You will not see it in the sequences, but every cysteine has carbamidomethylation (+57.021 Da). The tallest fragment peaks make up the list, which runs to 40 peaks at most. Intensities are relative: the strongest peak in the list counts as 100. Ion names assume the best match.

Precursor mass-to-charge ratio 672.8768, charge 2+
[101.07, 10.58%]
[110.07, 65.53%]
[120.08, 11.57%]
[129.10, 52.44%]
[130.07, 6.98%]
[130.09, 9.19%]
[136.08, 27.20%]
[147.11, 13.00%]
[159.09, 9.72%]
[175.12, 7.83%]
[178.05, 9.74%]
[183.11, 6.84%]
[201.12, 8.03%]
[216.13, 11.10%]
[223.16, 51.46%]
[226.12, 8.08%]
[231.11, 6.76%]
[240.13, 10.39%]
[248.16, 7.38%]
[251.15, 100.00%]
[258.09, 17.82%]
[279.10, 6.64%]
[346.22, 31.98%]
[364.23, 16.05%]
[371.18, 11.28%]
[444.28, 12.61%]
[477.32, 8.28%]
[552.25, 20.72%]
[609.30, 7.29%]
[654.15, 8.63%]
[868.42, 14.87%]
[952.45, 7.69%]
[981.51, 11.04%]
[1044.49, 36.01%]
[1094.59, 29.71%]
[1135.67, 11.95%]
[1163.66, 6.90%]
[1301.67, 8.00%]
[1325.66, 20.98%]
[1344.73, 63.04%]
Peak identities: 552.25 -> y4, 868.42 -> y7, 981.51 -> y8, 1094.59 -> y9, 251.15 -> b2, 364.23 -> b3, 477.32 -> b4, 1163.66 -> b10, 346.22 -> b3-H2O, 223.16 -> a2, 1135.67 -> a10, 1344.73 -> p, 216.13 -> internal SK, 258.09 -> internal PC, 371.18 -> internal PCI, 110.07 -> imm(H), 136.08 -> imm(Y)
Leading candidate: HLLLTSKPCIY
Estimated probability: 0.90
Not ruled out: -
Monoisotopic mass: 1343.7271 Da
Precursor error: +8.8 ppm
Cleavages seen: 5 of 10
Stretches of unproven order: H1-L2, T5-K7, P8-I10

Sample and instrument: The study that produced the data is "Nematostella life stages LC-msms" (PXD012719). Organism of origin: Nematostella vectensis. Peptides were generated by digestion with trypsin. The measurements were made on Q Exactive. Processing: isotope clusters collapsed and converted to charge 1; other peaks left as measured.